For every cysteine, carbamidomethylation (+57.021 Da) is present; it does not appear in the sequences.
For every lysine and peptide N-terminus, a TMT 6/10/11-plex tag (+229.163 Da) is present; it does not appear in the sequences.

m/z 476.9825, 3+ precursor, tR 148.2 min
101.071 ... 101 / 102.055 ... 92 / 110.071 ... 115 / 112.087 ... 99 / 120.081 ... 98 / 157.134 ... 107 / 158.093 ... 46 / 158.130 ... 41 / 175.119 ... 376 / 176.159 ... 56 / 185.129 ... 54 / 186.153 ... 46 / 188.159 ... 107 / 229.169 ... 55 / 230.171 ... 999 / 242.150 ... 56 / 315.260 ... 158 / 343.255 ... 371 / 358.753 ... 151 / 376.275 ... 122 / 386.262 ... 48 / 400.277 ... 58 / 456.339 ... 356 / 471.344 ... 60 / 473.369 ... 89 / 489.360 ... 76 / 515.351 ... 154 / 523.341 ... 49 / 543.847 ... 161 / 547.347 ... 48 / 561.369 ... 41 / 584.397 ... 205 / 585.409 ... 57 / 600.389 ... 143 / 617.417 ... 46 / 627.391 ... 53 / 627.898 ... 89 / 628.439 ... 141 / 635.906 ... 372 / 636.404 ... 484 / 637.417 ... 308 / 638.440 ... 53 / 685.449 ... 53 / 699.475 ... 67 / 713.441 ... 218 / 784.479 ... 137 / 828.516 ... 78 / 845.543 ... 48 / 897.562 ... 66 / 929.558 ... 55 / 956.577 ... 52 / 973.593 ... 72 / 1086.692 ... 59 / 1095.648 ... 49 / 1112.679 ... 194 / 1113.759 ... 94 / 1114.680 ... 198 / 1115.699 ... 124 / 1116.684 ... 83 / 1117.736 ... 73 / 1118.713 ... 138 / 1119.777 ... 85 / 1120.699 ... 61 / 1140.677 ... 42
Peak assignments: 175.119 = y1 +R; 358.753 = y4++ +ALK; 845.543 = y5 +E; 973.593 = y6 +Q; 1086.692 = y7 +L; 543.847 = y7++; 343.255 = b1 +L; 456.339 = b2 +L; 584.397 = b3 +Q; 713.441 = b4 +E; 784.479 = b5 +A; 897.562 = b6 +L; 158.093 = y1-NH3; 515.351 = y2-NH3; 628.439 = y3-NH3; 699.475 = y4-NH3; 828.516 = y5-NH3; 956.577 = y6-NH3; 315.260 = a1; 685.449 = a4; 101.071 = immonium Q; 102.055 = immonium E; 112.087 = immonium R-NH3; 230.171 = tag ion
Proposed sequence: LLQEALKR (confident, 99%)
Elemental formula: C59[13C]8H119N15[15N]2O16; Monoisotopic mass: 1427.9230 Da; Explained intensity: 51%; Bonds covered: 7 of 7; Order not shown by the fragments: none

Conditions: This sample is of Mus musculus origin. Experimental condition: strain: C3H/10T1/2; material: cell lysate; extract: 4xS1m aptamer RNA pulldown, RNase A eluate. Peptides were generated by digestion with trypsin. For these measurements the instrument was LTQ Orbitrap Elite and fragmentation was done by HCD.